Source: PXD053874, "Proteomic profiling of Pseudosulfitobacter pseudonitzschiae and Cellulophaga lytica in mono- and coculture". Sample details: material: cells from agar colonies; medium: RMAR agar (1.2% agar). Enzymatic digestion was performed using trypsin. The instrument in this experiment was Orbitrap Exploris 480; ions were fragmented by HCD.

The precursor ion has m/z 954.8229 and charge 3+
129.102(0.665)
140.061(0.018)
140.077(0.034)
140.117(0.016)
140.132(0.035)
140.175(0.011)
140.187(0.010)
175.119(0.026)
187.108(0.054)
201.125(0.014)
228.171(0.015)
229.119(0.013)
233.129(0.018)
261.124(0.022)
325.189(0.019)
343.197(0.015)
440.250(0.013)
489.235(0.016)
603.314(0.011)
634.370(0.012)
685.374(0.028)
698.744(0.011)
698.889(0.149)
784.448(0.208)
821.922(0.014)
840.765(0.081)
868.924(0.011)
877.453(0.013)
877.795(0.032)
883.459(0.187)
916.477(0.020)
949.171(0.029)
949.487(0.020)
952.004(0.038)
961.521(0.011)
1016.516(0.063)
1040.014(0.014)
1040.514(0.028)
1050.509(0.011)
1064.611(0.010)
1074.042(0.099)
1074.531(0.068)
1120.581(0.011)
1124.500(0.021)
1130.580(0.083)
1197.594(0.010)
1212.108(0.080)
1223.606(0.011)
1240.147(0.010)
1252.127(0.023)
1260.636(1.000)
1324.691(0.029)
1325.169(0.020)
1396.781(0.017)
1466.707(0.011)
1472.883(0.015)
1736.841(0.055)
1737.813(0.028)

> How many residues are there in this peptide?
The peptide is 23 residues long.

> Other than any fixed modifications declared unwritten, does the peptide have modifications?
No modifications to list.

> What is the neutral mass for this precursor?
That works out to 2861.447 Da: (m/z − 1.00728) × 3.

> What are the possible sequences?
DVKPYLDEFLMDERVIDVPNWLR
Posterior probability: 0.99

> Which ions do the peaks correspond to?
175.119: y1, 187.108: a2, 201.125: int. LD-CO, 228.171: int. VK, 229.119: int. LD, 233.129: int. PY-CO, 261.124: int. PY, 325.189: b3-H2O, 343.197: b3, 440.250: b4, 489.235: int. PYLD, 603.314: b5, 634.370: y10++, 685.374: y5, 698.889: y11++, 784.448: y6, 821.922: y13++, 840.765: y20+++, 883.459: y21+++, 916.477: y22+++, 952.004: y15++, 1016.516: y16++, 1040.014: b17++, 1040.514: b17++ isotope, 1074.042: y17++, 1130.580: y18++, 1212.108: y19++, 1252.127: y20-NH3++, 1260.636: y20++, 1324.691: y21++, 1396.781: y11, 1466.707: b12